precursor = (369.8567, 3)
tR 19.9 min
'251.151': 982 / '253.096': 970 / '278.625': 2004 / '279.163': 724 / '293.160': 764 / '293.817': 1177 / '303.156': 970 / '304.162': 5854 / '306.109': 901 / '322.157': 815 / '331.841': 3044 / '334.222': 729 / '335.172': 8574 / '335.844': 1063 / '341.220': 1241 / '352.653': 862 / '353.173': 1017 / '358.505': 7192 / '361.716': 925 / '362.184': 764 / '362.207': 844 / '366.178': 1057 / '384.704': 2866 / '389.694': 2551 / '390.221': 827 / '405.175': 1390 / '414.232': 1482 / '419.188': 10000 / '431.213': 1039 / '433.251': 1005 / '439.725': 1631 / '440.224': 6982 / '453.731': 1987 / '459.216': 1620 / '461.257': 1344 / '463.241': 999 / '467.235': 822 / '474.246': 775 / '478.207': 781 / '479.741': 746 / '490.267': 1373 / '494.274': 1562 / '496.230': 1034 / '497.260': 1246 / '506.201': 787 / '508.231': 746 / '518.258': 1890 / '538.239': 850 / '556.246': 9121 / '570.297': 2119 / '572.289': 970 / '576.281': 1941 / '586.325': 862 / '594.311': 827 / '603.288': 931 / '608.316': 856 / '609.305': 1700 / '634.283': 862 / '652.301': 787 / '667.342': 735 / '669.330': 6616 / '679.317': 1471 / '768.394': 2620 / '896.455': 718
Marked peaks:
y2 +ER 304.162
y3 +D 419.188
y4 +H 556.246
y4++ 278.625
y5 +L 669.330
y5++ 335.172
y6 +V 768.394
y6++ 384.704
y7 +Q 896.455
y8++ +P 497.260
y8+++ 331.841
y4-H2O 538.239
y5-NH3 652.301
y7-H2O++ 439.725
y7-NH3++ 440.224
b3-H2O 322.157
int LH 251.151
int QVL 341.220
int LHD 366.178
ID: NPQVLHDER
Probability correct: 99%
Theoretical neutral mass: 1106.5469 Da; Backbone bonds with an ion: 7 of 8; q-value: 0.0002; Neutral mass: 1106.548 Da

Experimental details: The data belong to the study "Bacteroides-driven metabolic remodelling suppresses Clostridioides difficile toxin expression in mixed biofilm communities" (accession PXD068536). Source organism: Phocaeicola dorei CL02T00C15. The digestion used trypsin. Measured on timsTOF Pro.